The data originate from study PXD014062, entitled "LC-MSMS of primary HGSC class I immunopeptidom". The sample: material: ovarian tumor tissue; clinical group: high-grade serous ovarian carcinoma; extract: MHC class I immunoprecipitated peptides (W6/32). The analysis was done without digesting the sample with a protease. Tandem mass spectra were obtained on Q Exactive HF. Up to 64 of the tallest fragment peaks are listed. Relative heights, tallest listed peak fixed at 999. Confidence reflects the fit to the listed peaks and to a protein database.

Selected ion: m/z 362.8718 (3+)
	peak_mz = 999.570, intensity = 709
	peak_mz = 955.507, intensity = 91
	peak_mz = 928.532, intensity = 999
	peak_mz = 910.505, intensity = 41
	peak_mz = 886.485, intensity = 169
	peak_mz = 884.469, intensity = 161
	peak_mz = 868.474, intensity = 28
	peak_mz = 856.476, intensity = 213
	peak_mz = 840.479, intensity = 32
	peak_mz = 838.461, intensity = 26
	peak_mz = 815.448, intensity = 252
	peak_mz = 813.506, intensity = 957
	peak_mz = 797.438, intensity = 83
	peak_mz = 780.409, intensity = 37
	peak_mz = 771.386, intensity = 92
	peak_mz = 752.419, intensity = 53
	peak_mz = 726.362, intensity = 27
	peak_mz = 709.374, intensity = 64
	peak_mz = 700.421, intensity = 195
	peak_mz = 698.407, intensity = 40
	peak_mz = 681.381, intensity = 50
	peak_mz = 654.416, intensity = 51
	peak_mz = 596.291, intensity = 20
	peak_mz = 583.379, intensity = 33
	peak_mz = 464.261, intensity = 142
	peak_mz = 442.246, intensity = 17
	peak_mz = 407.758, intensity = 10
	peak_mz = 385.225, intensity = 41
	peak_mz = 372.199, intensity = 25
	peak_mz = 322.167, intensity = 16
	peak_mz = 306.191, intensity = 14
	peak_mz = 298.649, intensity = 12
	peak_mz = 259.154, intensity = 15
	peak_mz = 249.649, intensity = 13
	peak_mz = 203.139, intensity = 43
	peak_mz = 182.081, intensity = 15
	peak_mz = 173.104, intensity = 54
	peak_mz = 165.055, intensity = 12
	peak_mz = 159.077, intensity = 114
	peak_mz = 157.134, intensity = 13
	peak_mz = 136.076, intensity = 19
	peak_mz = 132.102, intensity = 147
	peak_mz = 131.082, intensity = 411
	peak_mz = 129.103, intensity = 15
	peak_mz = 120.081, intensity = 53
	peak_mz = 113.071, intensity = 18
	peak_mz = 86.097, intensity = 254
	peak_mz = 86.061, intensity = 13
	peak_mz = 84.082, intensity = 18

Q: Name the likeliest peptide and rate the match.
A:
* SADGRRQLAL	confident

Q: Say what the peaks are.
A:
y(8)	928.532
y(7)	813.506
y(9)	999.570
a(2)	131.082
immonium L/I	86.097
a(8)	856.476
b(8)	884.469
y(1)	132.102
b(2)	159.077
b(7)	771.386
b(9)	955.507
y(2)	203.139
b(6)^2	322.167

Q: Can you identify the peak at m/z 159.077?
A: Ion: b(2). m/z: 159.077. Corresponds to the first 2 residues (SA), charge 1+.

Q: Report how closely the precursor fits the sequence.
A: theoretical_mz=362.8720; error=-0.5 ppm.